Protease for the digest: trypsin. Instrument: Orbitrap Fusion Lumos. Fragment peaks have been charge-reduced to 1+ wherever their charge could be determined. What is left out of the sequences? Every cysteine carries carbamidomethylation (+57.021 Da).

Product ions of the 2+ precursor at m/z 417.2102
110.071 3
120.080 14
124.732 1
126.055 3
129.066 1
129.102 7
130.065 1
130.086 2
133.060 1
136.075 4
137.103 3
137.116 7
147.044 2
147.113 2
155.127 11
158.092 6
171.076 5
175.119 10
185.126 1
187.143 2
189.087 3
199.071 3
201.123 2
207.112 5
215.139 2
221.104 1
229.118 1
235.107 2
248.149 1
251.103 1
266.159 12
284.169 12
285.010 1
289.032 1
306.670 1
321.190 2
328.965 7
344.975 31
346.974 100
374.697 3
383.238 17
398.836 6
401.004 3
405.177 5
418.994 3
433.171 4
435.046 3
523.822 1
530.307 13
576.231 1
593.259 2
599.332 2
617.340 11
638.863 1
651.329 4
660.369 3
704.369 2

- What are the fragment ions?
  155.127: y1+ +K(+8.01); 284.169: y2+ +E; 383.238: y3+ +V; 530.307: y4+ +F; 617.340: y5+ +S; 704.369: y6+ +S; 137.116: y1-H2O+; 266.159: y2-H2O+; 599.332: y5-H2O+; 199.071: b2-H2O+; 433.171: b4-H2O+; 189.087: a2+; 120.080: Imm-F

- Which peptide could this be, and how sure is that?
  ESSFVEK(+8.01), probability 0.99

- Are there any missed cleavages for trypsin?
  No, none.

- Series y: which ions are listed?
  y1, y2, y3, y4, y5 and y6.

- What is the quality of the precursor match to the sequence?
  Theoretical m/z = 417.2102, thus error = +0.1 ppm.